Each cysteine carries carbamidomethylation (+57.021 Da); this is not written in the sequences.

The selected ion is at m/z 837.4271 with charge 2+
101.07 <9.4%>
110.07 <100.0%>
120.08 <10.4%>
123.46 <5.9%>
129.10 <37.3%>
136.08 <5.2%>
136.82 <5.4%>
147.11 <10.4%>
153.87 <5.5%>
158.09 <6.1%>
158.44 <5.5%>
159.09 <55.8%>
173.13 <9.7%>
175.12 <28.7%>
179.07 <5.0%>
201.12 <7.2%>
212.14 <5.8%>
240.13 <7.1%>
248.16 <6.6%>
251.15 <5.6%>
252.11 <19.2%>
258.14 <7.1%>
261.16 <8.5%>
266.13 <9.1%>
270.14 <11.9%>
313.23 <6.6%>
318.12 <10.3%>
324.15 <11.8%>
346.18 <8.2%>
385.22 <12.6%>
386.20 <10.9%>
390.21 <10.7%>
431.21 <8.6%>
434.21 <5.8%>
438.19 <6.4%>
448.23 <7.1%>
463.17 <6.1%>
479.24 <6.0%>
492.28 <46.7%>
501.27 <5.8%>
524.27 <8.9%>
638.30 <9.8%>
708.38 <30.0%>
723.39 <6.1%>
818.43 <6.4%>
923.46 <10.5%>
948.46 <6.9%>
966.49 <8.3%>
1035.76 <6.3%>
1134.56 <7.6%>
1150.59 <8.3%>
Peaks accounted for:
147.11  y1 +K
708.38  y6
923.46  y8 +TN
1150.59  y10 +NL
201.12  b2 +SL
524.27  b4 +WH
638.30  b5 +N
966.49  b8 +LTN
1134.56  b10 +PA
129.10  y1-H2O
258.14  y2-NH3
385.22  y3-H2O
386.20  y3-NH3
948.46  b8-H2O
173.13  a2
252.11  internal-HN
266.13  internal-HQ
324.15  internal-WH
434.21  internal-PAHQ
101.07  immonium Q
110.07  immonium H
159.09  immonium W
Potential peptides:
  SLWHNLTNPAHQQK (99%)
PTMs: none
Formula: C74H112N24O21
Monoisotopic mass: 1672.8434 Da
Error: -2.2 ppm
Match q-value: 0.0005
From protein: DnaJ homolog 1, mitochondrial (NCU05196, V5IP41)
Position in protein: 498-511
Precursor neutral mass: 1672.840 Da
Residues whose order the peaks leave open: S1-L2, W3-H4, T7-N8, P9-A10, H11-Q13

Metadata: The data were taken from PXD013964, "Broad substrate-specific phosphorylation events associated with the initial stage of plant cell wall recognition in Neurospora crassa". The sample derives from Neurospora crassa. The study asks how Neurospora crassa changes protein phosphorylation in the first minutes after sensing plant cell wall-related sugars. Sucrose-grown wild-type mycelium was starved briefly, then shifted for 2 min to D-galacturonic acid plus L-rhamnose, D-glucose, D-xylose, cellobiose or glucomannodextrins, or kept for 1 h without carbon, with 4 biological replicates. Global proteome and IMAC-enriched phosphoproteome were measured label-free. Recorded for this sample: strain: FGSC 2489; genotype: wild type; medium: Vogel's salts, pre-grown on 2% sucrose; treatment: D-xylose; dose: 2 mM; time: 2 minute. For digestion, trypsin was used. These spectra were measured on Q Exactive.